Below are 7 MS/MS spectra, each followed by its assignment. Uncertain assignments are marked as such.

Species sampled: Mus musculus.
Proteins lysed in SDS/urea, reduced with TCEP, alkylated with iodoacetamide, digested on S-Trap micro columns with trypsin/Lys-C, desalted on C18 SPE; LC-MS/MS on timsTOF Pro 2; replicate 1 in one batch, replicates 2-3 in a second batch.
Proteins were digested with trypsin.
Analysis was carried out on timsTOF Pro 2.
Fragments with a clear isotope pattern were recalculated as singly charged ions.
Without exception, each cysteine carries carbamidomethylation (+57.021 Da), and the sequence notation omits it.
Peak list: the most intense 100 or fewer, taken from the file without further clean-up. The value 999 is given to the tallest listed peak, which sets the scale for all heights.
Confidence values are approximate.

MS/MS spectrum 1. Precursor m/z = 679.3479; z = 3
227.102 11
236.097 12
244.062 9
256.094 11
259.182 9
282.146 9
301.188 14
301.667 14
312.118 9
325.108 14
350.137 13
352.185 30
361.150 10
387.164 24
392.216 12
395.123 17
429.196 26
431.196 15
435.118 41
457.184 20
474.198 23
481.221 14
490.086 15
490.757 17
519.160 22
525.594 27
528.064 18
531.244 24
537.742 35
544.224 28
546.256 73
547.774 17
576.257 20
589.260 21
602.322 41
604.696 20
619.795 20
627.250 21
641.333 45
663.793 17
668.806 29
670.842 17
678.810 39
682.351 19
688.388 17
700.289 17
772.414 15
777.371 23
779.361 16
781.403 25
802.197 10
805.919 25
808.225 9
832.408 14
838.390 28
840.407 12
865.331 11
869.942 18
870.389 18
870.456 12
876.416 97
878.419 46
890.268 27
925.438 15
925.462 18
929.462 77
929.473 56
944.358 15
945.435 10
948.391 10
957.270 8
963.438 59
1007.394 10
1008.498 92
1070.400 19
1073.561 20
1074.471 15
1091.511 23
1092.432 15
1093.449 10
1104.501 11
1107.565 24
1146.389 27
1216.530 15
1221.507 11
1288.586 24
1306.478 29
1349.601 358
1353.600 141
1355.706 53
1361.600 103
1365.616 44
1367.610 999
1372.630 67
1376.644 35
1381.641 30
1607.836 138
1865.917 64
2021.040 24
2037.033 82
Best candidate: AVEEPPQKEVPETPDSKR
ID confidence: 90%
Lower-ranked matches: none
Modifications: none | Theoretical neutral mass: 2035.0222 Da | Stretches of unproven order: A1-V2, P5-E9, P14-R18
Peak identities: 282.146 (b3-H2O) | 301.667 (y5^2) | 352.185 (y6^2) | 429.196 (b4) | 602.322 (y5) | 832.408 (y7) | 929.473 (y8) | 1008.498 (b9) | 1107.565 (b10) | 1607.836 (y14) | 1865.917 (y16)

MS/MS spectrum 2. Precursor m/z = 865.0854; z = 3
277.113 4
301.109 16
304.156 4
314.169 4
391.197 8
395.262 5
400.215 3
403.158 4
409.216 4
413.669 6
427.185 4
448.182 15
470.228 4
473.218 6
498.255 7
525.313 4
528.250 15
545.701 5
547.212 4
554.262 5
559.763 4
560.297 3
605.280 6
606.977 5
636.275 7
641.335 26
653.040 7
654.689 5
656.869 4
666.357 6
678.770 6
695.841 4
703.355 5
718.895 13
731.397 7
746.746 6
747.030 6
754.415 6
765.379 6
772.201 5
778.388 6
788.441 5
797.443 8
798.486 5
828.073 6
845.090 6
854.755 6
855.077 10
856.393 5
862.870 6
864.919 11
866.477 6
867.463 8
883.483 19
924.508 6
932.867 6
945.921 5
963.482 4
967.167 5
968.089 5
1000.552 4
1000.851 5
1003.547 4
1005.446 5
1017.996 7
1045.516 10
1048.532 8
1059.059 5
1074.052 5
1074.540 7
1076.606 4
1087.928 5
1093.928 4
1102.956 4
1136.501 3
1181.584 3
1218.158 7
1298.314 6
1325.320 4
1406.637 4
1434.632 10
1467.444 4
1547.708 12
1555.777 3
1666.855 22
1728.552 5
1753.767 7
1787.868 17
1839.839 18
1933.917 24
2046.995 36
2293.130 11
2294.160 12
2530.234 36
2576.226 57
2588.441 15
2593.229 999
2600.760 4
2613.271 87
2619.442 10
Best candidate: NGEFVLM[Oxidation]HVDEFIYELLHSER
ID confidence: 90%
Lower-ranked matches: none
Modifications: oxidation on M7 | Theoretical neutral mass: 2592.2319 Da | Stretches of unproven order: N1-E3, M7-F12, Y14-E15, E20-R21
Peak identities: 301.109 (b3) | 304.156 (y2) | 391.197 (y3) | 448.182 (b4) | 528.250 (y4) | 641.335 (y5) | 754.415 (y6) | 1406.637 (a12) | 1434.632 (b12) | 1547.708 (b13) | 1839.839 (b15) | 1933.917 (y15) | 2046.995 (y16) | 2293.130 (y18) | 2593.229 (precursor)

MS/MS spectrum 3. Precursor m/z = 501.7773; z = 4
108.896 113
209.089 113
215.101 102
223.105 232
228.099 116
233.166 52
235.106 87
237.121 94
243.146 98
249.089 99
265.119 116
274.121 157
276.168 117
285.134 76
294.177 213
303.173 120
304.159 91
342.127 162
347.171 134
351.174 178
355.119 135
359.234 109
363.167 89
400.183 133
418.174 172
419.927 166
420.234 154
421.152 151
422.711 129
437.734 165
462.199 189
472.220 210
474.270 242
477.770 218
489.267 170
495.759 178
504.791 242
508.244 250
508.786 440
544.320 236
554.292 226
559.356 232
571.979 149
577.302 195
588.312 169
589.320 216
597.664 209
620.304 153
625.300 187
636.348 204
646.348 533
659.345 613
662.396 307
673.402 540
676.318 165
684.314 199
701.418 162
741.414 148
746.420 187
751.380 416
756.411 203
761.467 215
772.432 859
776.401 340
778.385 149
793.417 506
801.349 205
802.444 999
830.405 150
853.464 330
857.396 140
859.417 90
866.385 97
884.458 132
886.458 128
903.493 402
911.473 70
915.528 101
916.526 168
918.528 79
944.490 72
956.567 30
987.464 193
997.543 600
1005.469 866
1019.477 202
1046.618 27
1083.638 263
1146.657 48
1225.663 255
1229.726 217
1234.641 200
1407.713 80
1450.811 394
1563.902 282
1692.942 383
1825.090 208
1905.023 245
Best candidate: VDPELPKPLRNDQEVVR
ID confidence: 90%
Lower-ranked matches: none
Modifications: none | Theoretical neutral mass: 2003.0800 Da | Stretches of unproven order: P6-K7, P8-R10, N11-R17
Peak identities: 215.101 (b2) | 554.292 (b5) | 859.417 (y7) | 944.490 (y16-NH3^2) | 1225.663 (y10) | 1450.811 (y12) | 1563.902 (y13) | 1692.942 (y14) | 1905.023 (y16)

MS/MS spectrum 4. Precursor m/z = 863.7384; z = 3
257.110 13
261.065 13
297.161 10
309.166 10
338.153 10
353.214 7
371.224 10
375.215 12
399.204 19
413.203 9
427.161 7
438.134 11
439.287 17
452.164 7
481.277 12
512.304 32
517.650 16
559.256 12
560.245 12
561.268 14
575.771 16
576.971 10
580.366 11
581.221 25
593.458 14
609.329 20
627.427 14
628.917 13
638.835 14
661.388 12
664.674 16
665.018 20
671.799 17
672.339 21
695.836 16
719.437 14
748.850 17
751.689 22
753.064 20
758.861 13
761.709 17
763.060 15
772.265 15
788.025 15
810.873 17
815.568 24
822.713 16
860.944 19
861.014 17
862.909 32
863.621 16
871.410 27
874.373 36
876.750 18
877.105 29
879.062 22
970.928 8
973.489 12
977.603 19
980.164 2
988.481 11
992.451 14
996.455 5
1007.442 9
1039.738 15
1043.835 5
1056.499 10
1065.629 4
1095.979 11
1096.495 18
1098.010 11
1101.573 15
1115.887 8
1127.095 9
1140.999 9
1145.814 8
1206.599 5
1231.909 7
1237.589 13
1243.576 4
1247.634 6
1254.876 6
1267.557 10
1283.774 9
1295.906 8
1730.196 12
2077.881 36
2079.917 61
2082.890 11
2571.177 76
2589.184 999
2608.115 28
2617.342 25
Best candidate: LDGLLCDVTLM[Oxidation]PGDTDDAYPVHR
ID confidence: 60%
Lower-ranked matches: none
Peak identities: 512.304 (b5) | 671.799 (y12^2) | 672.339 (b6) | 1095.979 (y19^2) | 2077.881 (y18) | 2589.184 (precursor)

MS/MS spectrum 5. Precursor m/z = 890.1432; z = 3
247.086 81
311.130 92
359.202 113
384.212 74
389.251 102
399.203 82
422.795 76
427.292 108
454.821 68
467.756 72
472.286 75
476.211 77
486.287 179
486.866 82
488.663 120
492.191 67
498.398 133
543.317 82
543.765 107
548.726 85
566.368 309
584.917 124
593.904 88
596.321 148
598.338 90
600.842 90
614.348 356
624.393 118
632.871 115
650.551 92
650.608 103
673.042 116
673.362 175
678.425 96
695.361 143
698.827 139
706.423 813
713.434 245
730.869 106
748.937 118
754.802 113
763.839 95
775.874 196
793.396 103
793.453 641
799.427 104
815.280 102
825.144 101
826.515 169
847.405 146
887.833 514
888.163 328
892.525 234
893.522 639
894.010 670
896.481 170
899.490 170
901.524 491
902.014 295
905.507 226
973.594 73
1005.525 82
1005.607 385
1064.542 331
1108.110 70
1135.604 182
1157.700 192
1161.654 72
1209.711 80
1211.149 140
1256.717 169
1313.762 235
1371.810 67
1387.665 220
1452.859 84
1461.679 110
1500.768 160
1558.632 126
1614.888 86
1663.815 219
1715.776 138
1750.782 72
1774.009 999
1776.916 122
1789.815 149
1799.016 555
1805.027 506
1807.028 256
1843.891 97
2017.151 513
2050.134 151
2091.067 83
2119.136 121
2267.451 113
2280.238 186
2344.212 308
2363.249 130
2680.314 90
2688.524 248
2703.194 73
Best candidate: LTSAIGAQGPASMMAYLLVSGLFLTR
ID confidence: 90%
Lower-ranked matches: none
Modifications: none | Theoretical neutral mass: 2667.4128 Da | Stretches of unproven order: L1-I5, Q8-G9, A11-S12, M13-A15, Y16-L17, G21-F23, L24-R26
Peak identities: 389.251 (y3) | 486.287 (b5) | 543.317 (b6) | 614.348 (b7) | 632.871 (y11-NH3^2) | 706.423 (y6) | 793.453 (y7) | 799.427 (b9) | 892.525 (y8) | 896.481 (b10) | 1005.607 (y9) | 1387.665 (b15) | 1614.888 (y14) | 1663.815 (b17) | 1776.916 (b18)

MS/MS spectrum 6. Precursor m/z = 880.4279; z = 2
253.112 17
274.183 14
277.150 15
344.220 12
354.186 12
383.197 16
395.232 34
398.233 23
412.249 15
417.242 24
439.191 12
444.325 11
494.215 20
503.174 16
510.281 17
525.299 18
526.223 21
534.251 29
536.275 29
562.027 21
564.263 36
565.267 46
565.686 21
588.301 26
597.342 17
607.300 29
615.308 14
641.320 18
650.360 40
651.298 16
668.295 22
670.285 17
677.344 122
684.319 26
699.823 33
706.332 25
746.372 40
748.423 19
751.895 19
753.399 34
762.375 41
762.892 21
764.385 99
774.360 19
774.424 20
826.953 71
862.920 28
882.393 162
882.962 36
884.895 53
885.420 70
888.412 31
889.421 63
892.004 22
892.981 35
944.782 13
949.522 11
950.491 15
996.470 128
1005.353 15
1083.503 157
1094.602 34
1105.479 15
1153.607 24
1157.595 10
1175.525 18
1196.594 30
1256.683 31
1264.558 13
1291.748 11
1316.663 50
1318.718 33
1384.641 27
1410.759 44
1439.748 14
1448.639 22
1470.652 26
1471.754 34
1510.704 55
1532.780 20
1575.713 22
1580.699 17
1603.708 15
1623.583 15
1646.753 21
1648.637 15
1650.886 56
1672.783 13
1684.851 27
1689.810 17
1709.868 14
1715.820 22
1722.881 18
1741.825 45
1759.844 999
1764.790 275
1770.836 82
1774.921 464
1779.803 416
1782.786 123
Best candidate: LASEYLSPEEM[Oxidation]VTFK
ID confidence: 99%
Lower-ranked matches: none
Modifications: oxidation on M11 | Theoretical neutral mass: 1758.8386 Da | Stretches of unproven order: S3-Y5, P8-E10, M11-V12, T13-K15
Peak identities: 277.150 (y2-NH3) | 383.197 (b4-H2O) | 395.232 (y3) | 564.263 (b5) | 641.320 (y5) | 677.344 (b6) | 746.372 (b7-H2O) | 764.385 (b7) | 882.393 (y7-NH3) | 996.470 (y8) | 1083.503 (y9) | 1196.594 (y10) | 1448.639 (b13-H2O) | 1470.652 (y12-H2O) | 1575.713 (y13) | 1646.753 (y14) | 1759.844 (precursor)

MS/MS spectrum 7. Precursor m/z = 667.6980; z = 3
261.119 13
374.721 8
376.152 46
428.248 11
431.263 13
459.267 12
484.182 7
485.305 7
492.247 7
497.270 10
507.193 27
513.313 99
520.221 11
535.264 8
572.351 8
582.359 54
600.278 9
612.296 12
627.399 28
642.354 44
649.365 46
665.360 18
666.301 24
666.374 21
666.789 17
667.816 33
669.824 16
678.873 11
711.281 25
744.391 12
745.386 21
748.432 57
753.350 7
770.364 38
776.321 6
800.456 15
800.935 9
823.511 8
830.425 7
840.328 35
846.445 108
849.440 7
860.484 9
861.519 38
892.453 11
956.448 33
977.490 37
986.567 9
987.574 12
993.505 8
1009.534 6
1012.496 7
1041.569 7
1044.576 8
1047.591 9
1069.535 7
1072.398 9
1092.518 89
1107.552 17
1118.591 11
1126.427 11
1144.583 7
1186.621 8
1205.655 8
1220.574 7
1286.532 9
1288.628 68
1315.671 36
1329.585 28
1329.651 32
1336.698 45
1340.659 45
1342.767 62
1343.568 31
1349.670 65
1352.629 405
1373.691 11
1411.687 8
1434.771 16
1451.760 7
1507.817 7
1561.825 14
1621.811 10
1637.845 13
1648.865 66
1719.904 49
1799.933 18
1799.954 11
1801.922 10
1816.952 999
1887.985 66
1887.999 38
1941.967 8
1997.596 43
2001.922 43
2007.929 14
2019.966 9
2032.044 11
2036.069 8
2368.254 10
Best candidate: IAPASQIDSAWIVYNKPK
ID confidence: 90%
Lower-ranked matches: none
Modifications: none | Theoretical neutral mass: 2000.0731 Da | Stretches of unproven order: Q6-D8, S9-A10, Y14-K18
Peak identities: 374.721 (y6^2) | 431.263 (y7^2) | 497.270 (internal PASQI) | 612.296 (internal PASQID) | 649.365 (y5) | 748.432 (y6) | 861.519 (y7) | 1047.591 (y8) | 1205.655 (y10) | 1561.825 (y13) | 1648.865 (y14) | 1719.904 (y15) | 1799.933 (y16-NH3) | 1816.952 (y16) | 1887.999 (y17)